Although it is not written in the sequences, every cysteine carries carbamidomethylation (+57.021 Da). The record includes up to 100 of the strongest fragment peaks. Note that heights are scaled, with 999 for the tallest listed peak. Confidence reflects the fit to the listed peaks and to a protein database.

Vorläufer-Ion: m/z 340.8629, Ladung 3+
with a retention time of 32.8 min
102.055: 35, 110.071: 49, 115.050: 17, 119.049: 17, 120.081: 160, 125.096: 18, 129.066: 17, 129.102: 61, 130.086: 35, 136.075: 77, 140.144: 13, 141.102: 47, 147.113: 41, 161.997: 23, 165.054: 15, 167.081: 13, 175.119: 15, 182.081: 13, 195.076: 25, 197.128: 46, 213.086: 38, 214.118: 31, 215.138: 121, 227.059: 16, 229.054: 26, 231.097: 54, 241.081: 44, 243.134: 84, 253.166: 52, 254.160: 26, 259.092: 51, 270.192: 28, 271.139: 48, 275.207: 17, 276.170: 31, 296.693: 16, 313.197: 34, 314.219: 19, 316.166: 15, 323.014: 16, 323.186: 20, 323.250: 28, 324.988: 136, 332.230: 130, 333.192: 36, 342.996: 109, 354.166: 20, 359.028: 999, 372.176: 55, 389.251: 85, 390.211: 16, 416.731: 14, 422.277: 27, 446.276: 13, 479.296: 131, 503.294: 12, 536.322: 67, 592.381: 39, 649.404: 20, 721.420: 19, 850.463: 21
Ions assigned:
147.113,y1
389.251,y2
536.322,y3
649.404,y4
243.134,b2
372.176,b3
129.102,y1-18
130.086,y1-17
354.166,b3-18
215.138,a2
102.055,Imm-E
120.081,Imm-F
Peptide call: IEEIFK[GG]K [0.98]
Formula: C47H77N11O14
Monoisotopic mass: 1019.5651 Da
Error: +1.7 ppm
Bonds covered: 5 of 6
Protein: Creatine kinase M-type (Ckm, P07310)
Location: 260-266
Precursor neutral mass: 1019.567 Da
Order not fixed by the main ion series: I1-E2

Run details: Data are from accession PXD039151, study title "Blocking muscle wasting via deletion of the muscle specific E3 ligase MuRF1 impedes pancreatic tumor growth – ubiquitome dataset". Sampled organism(s): Mus musculus. Peptides were produced with trypsin as the protease. Instrument: Orbitrap Fusion Lumos (fragmentation by HCD).